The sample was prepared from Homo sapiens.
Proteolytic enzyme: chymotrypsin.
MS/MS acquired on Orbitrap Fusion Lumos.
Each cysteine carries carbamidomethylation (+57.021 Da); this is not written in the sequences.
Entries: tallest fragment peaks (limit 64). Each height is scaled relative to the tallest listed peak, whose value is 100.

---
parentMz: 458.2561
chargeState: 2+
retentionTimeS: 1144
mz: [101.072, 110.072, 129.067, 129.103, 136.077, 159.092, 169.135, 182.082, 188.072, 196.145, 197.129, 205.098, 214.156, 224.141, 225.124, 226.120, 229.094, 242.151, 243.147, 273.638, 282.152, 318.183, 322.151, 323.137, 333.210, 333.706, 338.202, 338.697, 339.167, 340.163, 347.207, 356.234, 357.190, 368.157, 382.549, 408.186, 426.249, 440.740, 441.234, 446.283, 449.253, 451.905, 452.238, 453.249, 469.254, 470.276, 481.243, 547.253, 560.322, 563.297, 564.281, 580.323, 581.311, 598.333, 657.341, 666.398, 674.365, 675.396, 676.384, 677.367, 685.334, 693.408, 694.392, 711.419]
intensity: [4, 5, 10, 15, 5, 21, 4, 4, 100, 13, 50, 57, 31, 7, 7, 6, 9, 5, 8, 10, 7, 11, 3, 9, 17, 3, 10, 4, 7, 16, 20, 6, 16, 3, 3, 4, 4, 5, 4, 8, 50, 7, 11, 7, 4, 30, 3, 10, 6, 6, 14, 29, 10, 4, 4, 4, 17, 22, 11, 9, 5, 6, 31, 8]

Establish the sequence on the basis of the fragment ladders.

The precursor appears at m/z 458.2561 with charge 2+; its neutral mass is 914.498 Da.

y series read C-terminus first; origin at water plus a proton (19.018):
y1 205.098: +186.080 = W
y2 318.183: +113.085 = L/I
y3 446.283: +128.100 = K
y4 560.322: +114.039 = N
y5 674.365: +114.043 = N
Taking the last y ion from MH+ leaves 241.14 = maybe L/I + Q; order not shown

b series from the N-terminal end, starting value H+ (1.007):
b2 242.151: +241.144 = maybe L/I + Q; order not shown
b(n) 598.333: +356.182 = unidentified residues
b(n) 711.419: +113.086 = L/I
Whole peptide (MH+, less water) minus the last b ion: 186.08 = W

These singly charged ions give only part of the sequence: <gap 241.144>NNKLW. Mass does not tell L from I, so L stands for either.

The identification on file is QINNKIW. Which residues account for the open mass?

241.144: QI, 241.143 by calculation
Whole peptide: calculated 914.497 Da, measured 914.498.

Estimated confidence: 99%
Interpreted peaks: y1 at 205.098; precursor-18^2+ at 449.253; b6-17 at 694.392; a2 at 214.156; internal-INNK at 470.276; b5-18 at 580.323; immonium W at 159.092; b6-18^2+ at 347.207; y5 at 674.365; internal-NNK at 357.190; y2 at 318.183; b5-17 at 581.311; internal-NN at 229.094; internal-NK at 243.147; y3 at 446.283; b6 at 711.419; b3-17 at 339.167; b2-18 at 224.141; b2-17 at 225.124; b6-18 at 693.408; internal-NKI at 356.234; y4 at 560.322; b2 at 242.151; y5-17 at 657.341; b5 at 598.333; a1 at 101.072